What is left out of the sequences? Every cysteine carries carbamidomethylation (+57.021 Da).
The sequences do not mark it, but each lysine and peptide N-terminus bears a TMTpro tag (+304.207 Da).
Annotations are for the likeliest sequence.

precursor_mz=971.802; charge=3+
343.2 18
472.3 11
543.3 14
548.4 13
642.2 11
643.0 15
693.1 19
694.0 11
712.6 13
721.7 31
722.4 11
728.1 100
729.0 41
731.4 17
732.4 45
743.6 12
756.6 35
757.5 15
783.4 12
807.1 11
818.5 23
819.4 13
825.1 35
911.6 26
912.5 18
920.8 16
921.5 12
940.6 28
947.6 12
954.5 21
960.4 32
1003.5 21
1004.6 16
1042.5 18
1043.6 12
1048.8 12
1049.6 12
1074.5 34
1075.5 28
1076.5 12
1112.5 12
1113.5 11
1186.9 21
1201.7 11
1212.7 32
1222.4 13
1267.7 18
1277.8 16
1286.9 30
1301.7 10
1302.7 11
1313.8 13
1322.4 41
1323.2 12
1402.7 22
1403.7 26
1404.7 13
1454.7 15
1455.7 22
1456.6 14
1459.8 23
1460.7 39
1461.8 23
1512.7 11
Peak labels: 343.2 y3; 472.3 y4; 543.3 y5; 731.4 y7; 818.5 y8; 1003.5 y11; 1074.5 y12; 1454.7 y16; 728.1 y16^2+; 756.6 y17^2+; 807.1 y18^2+; 783.4 b4; 1042.5 b6; 1301.7 b9; 1402.7 b10; 1459.8 b11; 920.8 b15^2+; 1048.8 b19^2+; 1212.7 b23-H2O^2+; 911.6 b5 or b15-H2O^2+; 819.4 y8 isotope; 1004.6 y11 isotope; 1043.6 b6 isotope; 1075.5 y12 isotope
Proposed sequence: SMFLQMGTTTGPPGEAGGASGMAEAPR [firm, 99%]
Modifications: only the fixed ones
Formula: C116[13C]7H198N32[15N]2O41S3
Monoisotopic mass: 2912.3791 Da
Bonds covered: 12 of 26
Precursor neutral mass: 2912.384 Da
Residues the ladder does not order: S1-L4, Q5-M6, G7-T9, P12-E15, G17-A19, G21-M22, A25-R27

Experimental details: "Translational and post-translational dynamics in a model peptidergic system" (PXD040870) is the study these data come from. The sample derives from Rattus norvegicus. Sample conditions: strain: Sprague Dawley; material: supraoptic nucleus (neuronal cell bodies); group: treatments mixed within TMT plex: control and 48 h water deprivation; fraction: 12. The enzyme used for digestion was trypsin. Which instrument and fragmentation? Orbitrap Fusion Lumos and CID. Expect fragment mass errors of up to 0.5 m/z.